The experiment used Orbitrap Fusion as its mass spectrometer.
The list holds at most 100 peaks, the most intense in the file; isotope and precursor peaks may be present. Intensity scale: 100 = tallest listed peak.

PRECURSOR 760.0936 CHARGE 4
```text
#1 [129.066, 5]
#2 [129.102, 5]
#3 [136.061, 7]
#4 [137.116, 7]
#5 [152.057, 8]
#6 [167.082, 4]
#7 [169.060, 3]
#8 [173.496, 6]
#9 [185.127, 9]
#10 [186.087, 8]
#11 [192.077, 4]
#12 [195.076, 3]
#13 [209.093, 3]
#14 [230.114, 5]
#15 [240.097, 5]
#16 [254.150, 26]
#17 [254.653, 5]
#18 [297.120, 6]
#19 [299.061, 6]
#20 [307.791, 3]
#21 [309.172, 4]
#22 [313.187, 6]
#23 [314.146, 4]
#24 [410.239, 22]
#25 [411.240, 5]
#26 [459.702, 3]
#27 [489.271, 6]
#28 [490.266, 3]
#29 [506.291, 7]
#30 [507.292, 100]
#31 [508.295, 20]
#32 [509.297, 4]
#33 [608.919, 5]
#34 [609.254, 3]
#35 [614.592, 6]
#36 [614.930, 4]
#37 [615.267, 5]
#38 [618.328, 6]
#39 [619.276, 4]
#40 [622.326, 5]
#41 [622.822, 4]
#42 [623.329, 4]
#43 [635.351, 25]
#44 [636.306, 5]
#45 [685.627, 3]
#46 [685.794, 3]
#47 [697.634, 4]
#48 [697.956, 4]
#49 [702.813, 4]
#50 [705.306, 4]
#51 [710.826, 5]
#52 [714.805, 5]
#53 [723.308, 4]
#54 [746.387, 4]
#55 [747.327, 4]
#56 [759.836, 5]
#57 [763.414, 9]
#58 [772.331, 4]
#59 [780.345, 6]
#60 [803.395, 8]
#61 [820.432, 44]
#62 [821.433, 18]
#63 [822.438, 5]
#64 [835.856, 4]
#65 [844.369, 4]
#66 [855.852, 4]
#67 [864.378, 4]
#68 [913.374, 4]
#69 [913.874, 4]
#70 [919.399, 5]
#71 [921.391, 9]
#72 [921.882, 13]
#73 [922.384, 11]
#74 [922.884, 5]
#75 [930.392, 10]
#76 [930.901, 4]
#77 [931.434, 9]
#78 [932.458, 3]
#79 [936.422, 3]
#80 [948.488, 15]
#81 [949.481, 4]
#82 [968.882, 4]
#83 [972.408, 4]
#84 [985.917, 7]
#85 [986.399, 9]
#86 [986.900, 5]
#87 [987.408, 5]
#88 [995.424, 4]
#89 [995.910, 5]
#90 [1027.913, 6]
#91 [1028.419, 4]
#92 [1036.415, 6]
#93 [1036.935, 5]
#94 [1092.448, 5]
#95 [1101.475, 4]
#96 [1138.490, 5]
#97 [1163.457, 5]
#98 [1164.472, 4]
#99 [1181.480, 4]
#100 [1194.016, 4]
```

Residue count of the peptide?
Peptide length = 26 residues.

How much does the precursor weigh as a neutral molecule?
That works out to 3036.345 Da: (m/z − 1.00728) × 4.

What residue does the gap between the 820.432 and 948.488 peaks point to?
Gap 128.056: glutamine (Q), residue mass 128.059.

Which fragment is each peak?
185.13 = y1 | 313.19 = y2 | 410.24 = y3 | 507.29 = y4 | 254.15 = y4++ | 635.35 = y5 | 763.41 = y6 | 820.43 = y7 | 948.49 = y8 | 780.35 = b13++ | 844.37 = b14++ | 930.39 = b16++ | 490.27 = y4-NH3 | 618.33 = y5-NH3 | 746.39 = y6-NH3 | 209.09 = b2-NH3 | 619.28 = b5-NH3 | 459.70 = b8-H2O++ | 1163.46 = b10-NH3 | 714.81 = b12-NH3++ | 835.86 = b14-NH3++ | 921.39 = b16-H2O++ | 921.88 = b16-NH3++ | 985.92 = b17-H2O++ | 986.40 = b17-NH3++ | 1036.94 = b18-NH3++ | 186.09 = int(QG) | 230.11 = int(TQ) | 314.15 = int(QGQ) | 254.65 = y4++ isotope | 411.24 = y3 isotope | 508.30 = y4 isotope | 509.30 = y4 2nd isotope | 821.43 = y7 isotope | 822.44 = y7 2nd isotope | 922.38 = b16-NH3++ isotope | 922.88 = b16-NH3++ 2nd isotope | 930.90 = b16++ isotope | 949.48 = y8 isotope | 986.90 = b17-NH3++ isotope | 987.41 = b17-NH3++ 2nd isotope | 1164.47 = b10-NH3 isotope

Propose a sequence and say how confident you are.
QPR[Label:13C(6)15N(4)]EDGNEEDK[Label:13C(6)15N(2)]ENQGDETQGQQPPQR[Label:13C(6)15N(4)]
Match confidence: confident

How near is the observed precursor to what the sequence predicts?
The theoretical m/z is 760.0923, which gives an error of +1.8 ppm.